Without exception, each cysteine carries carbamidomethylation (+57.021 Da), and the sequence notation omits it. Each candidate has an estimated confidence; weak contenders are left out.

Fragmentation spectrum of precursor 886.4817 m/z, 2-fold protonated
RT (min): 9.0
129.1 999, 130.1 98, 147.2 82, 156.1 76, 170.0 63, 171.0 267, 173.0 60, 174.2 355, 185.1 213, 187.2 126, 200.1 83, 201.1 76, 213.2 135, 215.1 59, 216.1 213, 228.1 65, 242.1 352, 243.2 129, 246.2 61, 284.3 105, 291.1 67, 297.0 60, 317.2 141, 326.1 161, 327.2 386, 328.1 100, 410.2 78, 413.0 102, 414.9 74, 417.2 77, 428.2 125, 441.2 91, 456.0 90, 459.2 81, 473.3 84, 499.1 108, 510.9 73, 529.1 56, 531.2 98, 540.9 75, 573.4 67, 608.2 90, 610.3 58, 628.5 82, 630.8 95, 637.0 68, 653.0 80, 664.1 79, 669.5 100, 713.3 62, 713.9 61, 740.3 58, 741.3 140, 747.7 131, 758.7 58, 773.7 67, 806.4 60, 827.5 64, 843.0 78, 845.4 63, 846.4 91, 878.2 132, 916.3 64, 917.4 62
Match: LVNTQNVSASQVDVAVK [0.99]
Chemical formula: C75H130N22O27 | Theoretical neutral mass: 1770.9476 Da | Share of listed intensity explained: 36% | Bonds covered: 9 of 16 | Observed mass: 1770.949 Da
Peak labels: y1+ (147.2), y2+ (246.2), y3+ (317.2), y5+ (531.2), y8+ (845.4), y9++ (459.2), b2+ (213.2), b3+ (327.2), b4+ (428.2), y1-H2O+ (129.1), y2-H2O+ (228.1), y7-H2O+ (740.3), y8-H2O+ (827.5), b4-H2O+ (410.2), a2+ (185.1), a7+ or y7-NH3+ (741.3)

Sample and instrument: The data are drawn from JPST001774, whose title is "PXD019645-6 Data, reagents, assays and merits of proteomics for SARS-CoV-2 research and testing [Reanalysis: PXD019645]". Digest: trypsin. Data were collected on Orbitrap Fusion Lumos. The fragment scans are low resolution (about ±0.5 m/z).